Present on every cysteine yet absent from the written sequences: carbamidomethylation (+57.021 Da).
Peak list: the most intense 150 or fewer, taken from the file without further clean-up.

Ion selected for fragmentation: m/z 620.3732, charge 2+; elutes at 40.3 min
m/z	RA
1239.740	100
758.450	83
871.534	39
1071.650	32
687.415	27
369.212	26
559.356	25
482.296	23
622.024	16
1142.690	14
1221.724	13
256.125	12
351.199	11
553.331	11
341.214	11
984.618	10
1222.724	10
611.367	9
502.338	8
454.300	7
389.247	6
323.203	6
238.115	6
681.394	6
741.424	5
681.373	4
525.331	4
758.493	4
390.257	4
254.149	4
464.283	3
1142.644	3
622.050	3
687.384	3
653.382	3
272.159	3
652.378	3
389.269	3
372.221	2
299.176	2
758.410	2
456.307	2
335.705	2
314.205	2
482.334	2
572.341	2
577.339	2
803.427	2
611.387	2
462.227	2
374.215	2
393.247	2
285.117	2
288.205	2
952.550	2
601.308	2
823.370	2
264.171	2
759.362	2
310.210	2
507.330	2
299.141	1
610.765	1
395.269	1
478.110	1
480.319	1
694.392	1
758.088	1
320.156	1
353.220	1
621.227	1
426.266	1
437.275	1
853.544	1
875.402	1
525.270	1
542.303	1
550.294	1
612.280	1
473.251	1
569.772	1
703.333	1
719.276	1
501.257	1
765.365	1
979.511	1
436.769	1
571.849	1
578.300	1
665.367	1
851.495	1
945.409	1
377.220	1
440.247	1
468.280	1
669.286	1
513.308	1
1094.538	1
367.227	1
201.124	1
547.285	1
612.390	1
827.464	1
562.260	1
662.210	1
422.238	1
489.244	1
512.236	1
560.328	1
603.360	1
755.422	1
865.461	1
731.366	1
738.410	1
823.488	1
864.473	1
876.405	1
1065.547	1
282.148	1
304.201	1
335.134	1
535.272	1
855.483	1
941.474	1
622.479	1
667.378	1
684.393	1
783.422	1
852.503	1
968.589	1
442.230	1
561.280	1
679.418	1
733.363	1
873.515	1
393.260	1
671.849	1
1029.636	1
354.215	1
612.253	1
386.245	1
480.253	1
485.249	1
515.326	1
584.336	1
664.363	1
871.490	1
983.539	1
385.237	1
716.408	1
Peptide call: PASLIAQGLTIR 99%
Formula: C55H98N16O16
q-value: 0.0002
Protein: Bactofilin B BacB (bacB, A0A0H3CDZ6)
Observed mass: 1238.732 Da
Order taken from the database: I11-R12
Peak labels: internal-SL = 201.124 | b3-H2O = 238.115 | internal-ASL-H2O = 254.149 | b3 = 256.125 | internal-ASL = 272.159 | y2 = 288.205 | internal-SLI = 314.205 | b4-H2O = 351.199 | b4 = 369.212 | y3-NH3 = 372.221 | y3 = 389.247 | a5 = 454.300 | b5-H2O = 464.283 | b5 = 482.296 | y4 = 502.338 | b6 = 553.331 | y5 = 559.356 | y11 2+ = 571.849 | precursor-H2O 2+ = 611.367 | b7-NH3 = 664.363 | b7 = 681.394 | y6 = 687.415 | b8 = 738.410 | y7-NH3 = 741.424 | y7 = 758.450 | b9 = 851.495 | b9 isotope = 852.503 | y8 = 871.534 | b10 = 952.550 | y9 = 984.618 | y10 = 1071.650 | y11 = 1142.690 | precursor = 1239.740

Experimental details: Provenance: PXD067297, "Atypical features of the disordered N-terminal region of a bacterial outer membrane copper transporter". The sample derives from Caulobacter vibrioides NA1000. Sample details: strain: NA1000; medium: PYE. Digestion of the proteins employed trypsin. Source instrument: timsTOF Pro.